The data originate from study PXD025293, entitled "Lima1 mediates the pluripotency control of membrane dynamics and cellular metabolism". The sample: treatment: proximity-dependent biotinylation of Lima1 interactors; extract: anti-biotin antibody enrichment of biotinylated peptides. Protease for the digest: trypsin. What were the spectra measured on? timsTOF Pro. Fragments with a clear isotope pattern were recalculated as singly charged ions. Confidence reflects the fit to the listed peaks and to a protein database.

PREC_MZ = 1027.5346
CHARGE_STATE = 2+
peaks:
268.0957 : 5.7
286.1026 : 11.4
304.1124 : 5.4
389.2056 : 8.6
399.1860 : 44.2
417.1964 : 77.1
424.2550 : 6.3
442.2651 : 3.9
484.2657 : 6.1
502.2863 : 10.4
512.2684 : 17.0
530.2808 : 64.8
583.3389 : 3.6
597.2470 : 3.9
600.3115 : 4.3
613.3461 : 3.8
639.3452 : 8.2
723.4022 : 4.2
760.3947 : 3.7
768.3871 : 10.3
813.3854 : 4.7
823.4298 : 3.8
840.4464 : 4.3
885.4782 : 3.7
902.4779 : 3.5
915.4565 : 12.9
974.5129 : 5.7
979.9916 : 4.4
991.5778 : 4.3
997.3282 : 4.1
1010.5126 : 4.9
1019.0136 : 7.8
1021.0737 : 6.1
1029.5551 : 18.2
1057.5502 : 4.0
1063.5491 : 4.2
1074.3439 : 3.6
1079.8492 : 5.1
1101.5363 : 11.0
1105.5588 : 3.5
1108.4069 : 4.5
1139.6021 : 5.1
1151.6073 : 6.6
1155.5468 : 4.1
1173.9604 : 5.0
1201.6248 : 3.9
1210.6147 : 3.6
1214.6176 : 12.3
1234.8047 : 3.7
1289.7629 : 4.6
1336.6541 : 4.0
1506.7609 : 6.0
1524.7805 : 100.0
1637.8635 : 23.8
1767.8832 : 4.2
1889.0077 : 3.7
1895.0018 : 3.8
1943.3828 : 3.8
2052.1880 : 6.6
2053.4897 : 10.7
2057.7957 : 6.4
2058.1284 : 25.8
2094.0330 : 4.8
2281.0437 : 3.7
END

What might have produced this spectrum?
DTSLIPNVLWFEYTVTR
Confidence: firm

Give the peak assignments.
286.1026: b3-H2O+
304.1124: b3+
399.1860: b4-H2O+
417.1964: b4+
424.2550: internal IPNV
502.2863: a5+
512.2684: b5-H2O+
530.2808: b5+
639.3452: y5+
768.3871: y6+
840.4464: b8+
915.4565: y7+
1019.0136: p-NH3++
1101.5363: y8+
1139.6021: b10+
1214.6176: y9+
1506.7609: y12-H2O+
1524.7805: y12+
1637.8635: y13+

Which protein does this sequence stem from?
Dolichyldiphosphatase 1 (Dolpp1, Q9JMF7), residues 207 to 223.

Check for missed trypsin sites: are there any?
It has none.